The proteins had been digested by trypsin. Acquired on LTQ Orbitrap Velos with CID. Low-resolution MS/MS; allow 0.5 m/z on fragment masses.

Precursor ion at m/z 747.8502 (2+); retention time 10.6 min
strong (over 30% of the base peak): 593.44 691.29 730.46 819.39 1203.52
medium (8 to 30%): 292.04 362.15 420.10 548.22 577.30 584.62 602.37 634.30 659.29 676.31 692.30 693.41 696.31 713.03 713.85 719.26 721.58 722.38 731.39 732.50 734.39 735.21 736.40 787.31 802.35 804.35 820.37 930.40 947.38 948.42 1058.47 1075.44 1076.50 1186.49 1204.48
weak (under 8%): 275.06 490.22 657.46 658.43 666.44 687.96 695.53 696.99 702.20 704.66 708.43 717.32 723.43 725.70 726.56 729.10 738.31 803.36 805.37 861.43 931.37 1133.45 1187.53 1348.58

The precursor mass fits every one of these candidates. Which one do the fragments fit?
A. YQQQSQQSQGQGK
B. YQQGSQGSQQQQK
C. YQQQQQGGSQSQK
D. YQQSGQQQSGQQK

C
b and y ion matches: 10 for A, 12 for B, 20 for C and 13 for D.

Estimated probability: 99%
Matched peaks: 292.04 is b2; 362.15 is y3; 420.10 is b3; 490.22 is y4; 548.22 is b4; 577.30 is y5; 593.44 is y11-H2O++; 602.37 is y11++; 634.30 is y6; 657.46 is y12-H2O++; 659.29 is b5-NH3; 666.44 is y12++; 676.31 is b5; 691.29 is y7; 692.30 is y7 isotope; 787.31 is b6-NH3; 802.35 is y8-NH3; 803.36 is y8-NH3 isotope; 804.35 is b6; 805.37 is b6 isotope; 819.39 is y8; 820.37 is y8 isotope; 861.43 is b7; 930.40 is y9-NH3; 931.37 is y9-NH3 isotope; 947.38 is y9; 948.42 is y9 isotope; 1058.47 is y10-NH3; 1075.44 is y10; 1076.50 is y10 isotope; 1133.45 is b10; 1186.49 is y11-NH3; 1187.53 is y11-NH3 isotope; 1203.52 is y11; 1204.48 is y11 isotope; 1348.58 is b12